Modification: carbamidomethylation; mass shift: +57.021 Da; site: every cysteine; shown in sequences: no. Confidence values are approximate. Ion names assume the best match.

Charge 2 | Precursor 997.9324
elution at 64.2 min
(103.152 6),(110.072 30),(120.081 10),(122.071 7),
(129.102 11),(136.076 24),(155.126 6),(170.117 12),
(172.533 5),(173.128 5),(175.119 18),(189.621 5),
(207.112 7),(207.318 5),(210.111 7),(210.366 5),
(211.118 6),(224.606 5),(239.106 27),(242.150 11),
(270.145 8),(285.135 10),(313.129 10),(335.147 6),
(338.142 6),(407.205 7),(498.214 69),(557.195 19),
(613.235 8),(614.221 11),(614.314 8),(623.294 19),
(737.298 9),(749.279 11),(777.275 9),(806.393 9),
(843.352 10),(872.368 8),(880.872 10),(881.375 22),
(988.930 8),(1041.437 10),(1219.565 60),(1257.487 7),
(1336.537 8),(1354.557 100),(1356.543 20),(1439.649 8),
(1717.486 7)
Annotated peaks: Imm-H at 110.072, Imm-F at 120.081, Imm-Y at 136.076, y1 at 175.119, a2 at 207.112, int. PAT at 270.145, y2 at 335.147, int. PATH at 407.205, y3 at 498.214, y4 at 613.235, b6-H2O at 623.294, y12-H2O²⁺ at 737.298, y15-NH3²⁺ at 872.368, y15²⁺ at 880.872, p-H2O²⁺ at 988.930, y8 at 1041.437, y10 at 1257.487, y11-H2O at 1336.537, y11 at 1354.557
Best hit: FSPATHPSEGLEEN[Deamidated]YCR, probability 0.99
Modified residues: deamidation on N14
Molecular formula: C85H123N23O31S
Theoretical neutral mass: 1993.8476 Da
Precursor error: +1.3 ppm
Intensity explained: 52%
From protein: Plasminogen (PLG, P00747)
Protein's organism: Homo sapiens
Neutral mass: 1993.850 Da
Order not fixed by the main ion series: F1-S2, P3-H6, S8-E9, G10-E13

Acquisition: The sample comes from Homo sapiens. The protease here was trypsin. Fragmentation type: HCD.